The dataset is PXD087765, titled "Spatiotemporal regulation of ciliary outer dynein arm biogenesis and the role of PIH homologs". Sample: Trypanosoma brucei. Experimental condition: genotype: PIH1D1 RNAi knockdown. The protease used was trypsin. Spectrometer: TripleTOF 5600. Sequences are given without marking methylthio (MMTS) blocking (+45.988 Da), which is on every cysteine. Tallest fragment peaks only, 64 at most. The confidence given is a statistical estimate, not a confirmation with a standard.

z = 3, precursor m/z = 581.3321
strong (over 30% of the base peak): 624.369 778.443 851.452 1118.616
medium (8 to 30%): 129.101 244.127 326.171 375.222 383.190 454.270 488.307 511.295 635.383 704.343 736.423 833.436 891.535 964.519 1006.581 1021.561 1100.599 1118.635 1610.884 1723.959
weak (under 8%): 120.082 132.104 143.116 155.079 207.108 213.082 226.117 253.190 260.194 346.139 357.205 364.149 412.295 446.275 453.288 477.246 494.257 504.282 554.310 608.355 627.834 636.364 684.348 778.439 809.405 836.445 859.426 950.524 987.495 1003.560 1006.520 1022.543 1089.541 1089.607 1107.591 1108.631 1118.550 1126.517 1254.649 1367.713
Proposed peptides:
1. GLKPDIPGLDTFLDKL (prob. 99%)
Modifications: none; Precursor mass error: +4.7 ppm; Bond coverage: 11 of 15; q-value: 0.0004; Taxon: Trypanosoma brucei; Precursor neutral mass: 1740.974 Da; Residues the ladder does not order: G1-D5
Identified fragments:
  624.37 b6
  851.45 y7
  1118.62 y10
  778.44 b8
  1021.56 y9
  736.42 y6
  488.31 y4
  635.38 y5
  454.27 internal LKPD
  383.19 internal DIPG
  1610.88 b15
  1100.60 y10-18
  375.22 y3
  891.54 b9
  511.30 b5
  326.17 internal PDI
  244.13 internal DK
  964.52 y8
  1006.58 b10
  833.44 y7-18
  554.31 b11(2+)
  120.08 Imm-F
  143.12 a2
  627.83 b12(2+)
  1107.59 b11
  357.21 y3-18
  364.15 internal DTF
  260.19 y2
  346.14 internal DTF-18
  446.28 b9(2+)
  494.26 b5-17
  504.28 internal FLDK
  1003.56 y9-18
  1089.61 b11-18
  155.08 internal PG
  132.10 y1
  1254.65 b12
  1367.71 b13